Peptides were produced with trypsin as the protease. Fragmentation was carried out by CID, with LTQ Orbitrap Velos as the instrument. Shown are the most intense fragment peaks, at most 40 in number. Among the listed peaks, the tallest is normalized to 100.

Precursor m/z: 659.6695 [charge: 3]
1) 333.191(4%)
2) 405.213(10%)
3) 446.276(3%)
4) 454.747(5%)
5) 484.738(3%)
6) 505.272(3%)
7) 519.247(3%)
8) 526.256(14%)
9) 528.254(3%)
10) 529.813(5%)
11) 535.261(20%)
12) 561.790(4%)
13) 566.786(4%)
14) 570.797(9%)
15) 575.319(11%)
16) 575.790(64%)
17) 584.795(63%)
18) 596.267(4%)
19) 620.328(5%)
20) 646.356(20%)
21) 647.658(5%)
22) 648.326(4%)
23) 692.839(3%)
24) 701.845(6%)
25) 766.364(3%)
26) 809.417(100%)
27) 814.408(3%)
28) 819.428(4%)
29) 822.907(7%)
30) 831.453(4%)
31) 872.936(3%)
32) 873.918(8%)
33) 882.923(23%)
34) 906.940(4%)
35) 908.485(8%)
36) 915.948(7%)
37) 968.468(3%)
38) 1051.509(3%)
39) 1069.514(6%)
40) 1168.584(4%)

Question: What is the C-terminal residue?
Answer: Lysine (K).

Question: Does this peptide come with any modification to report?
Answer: Negative.

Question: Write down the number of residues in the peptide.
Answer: Peptide length = 17 residues.

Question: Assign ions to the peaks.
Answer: {"809.417": "y6", "575.790": "b11-H2O++", "584.795": "b11++", "882.923": "y15++", "646.356": "y5", "535.261": "b10++", "526.256": "b10-H2O++", "575.319": "y4", "405.213": "y6++", "908.485": "y7", "873.918": "y15-H2O++", "822.907": "b15++", "915.948": "b16++", "1069.514": "b10", "701.845": "b13++", "454.747": "y7++", "333.191": "y2", "1168.584": "b11", "906.940": "b16-H2O++", "484.738": "b9++", "968.468": "b9", "1051.509": "b10-H2O", "766.364": "b14++", "505.272": "y8++", "446.276": "y3", "692.839": "b13-H2O++"}

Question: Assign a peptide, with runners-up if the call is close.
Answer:
1) IVATHTTDETVYAELWK (99%)